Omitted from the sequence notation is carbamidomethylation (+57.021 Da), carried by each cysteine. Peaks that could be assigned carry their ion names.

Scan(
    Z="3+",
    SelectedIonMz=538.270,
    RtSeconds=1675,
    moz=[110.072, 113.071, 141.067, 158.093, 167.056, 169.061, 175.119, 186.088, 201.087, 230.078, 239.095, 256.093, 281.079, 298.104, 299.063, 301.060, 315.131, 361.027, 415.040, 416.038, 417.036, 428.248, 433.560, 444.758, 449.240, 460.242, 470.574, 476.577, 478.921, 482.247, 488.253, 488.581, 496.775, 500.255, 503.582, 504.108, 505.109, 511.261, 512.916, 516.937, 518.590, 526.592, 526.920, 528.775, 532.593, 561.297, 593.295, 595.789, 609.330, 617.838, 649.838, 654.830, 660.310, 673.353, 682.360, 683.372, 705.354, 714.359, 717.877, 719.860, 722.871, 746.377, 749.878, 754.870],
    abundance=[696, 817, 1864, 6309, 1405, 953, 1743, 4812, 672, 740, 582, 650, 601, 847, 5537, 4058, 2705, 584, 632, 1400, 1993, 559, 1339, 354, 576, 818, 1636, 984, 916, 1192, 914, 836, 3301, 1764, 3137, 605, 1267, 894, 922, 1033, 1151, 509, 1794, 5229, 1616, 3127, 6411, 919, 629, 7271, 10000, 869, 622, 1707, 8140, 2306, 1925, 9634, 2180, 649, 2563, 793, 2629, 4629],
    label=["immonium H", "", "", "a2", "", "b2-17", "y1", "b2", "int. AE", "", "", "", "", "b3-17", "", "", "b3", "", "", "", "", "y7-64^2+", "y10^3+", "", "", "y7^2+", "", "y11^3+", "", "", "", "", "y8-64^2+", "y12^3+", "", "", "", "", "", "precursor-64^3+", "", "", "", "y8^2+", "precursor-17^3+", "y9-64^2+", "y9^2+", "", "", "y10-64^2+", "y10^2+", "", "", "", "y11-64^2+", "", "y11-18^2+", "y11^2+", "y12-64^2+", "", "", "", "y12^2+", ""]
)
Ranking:
- NAELEHQLRAM[Oxidation]ER	99%
Explained intensity: 62%
Protein: Homer protein homolog 3 (HOMER3, Q9NSC5)
Protein positions: 304-316
Species: Homo sapiens
Precursor neutral mass: 1611.788 Da

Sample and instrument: Biological source: Homo sapiens. Enzyme used for proteolysis: trypsin. Fragment ions were generated by HCD.